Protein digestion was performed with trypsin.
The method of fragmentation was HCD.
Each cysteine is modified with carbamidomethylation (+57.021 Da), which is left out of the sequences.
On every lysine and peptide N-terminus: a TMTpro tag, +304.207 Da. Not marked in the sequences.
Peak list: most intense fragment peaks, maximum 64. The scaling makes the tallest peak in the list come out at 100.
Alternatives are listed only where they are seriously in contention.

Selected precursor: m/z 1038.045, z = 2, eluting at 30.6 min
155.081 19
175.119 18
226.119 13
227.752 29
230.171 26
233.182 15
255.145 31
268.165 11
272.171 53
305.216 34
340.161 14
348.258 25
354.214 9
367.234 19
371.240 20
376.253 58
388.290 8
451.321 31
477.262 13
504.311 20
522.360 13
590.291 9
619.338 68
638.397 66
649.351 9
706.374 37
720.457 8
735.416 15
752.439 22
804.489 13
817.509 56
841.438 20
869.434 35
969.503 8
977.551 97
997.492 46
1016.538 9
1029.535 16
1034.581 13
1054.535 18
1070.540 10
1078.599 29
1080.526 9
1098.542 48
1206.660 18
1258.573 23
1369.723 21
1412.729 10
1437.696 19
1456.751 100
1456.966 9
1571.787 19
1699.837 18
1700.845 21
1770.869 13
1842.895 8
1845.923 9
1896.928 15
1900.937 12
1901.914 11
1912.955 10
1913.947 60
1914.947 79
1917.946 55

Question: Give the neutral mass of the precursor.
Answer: By the relation M = (m/z − 1.00728) × 2, M is 2074.075 Da.

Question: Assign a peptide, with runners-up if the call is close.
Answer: AQDSYQTPQNPGIVPR
Confidence: secure, 99%

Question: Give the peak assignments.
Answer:
155.081	int(PG)
175.119	y(1)+
226.119	int(PQ)
255.145	y(2)-NH3+
268.165	int(PGI)
272.171	y(2)+
305.216	tag ion
340.161	int(PQN)
348.258	a(1)+
354.214	y(3)-NH3+
367.234	int(PGIV)
371.240	y(3)+
376.253	b(1)+
504.311	b(2)+
619.338	b(3)+
638.397	y(6)+
706.374	b(4)+
735.416	y(7)-NH3+
752.439	y(7)+
841.438	a(5)+
869.434	b(5)+
969.503	a(6)+
977.551	y(9)+
997.492	b(6)+
1029.535	prec-NH3++
1070.540	a(7)+
1078.599	y(10)+
1080.526	b(7)-H2O+
1098.542	b(7)+
1206.660	y(11)+
1369.723	y(12)+
1437.696	b(10)+
1456.751	y(13)+
1571.787	y(14)+
1699.837	y(15)+
1700.845	y(15)+ M+1

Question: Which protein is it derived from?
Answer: Serine/threonine-protein kinase SMG1 (SMG1, Q96Q15), residues 2233 to 2248.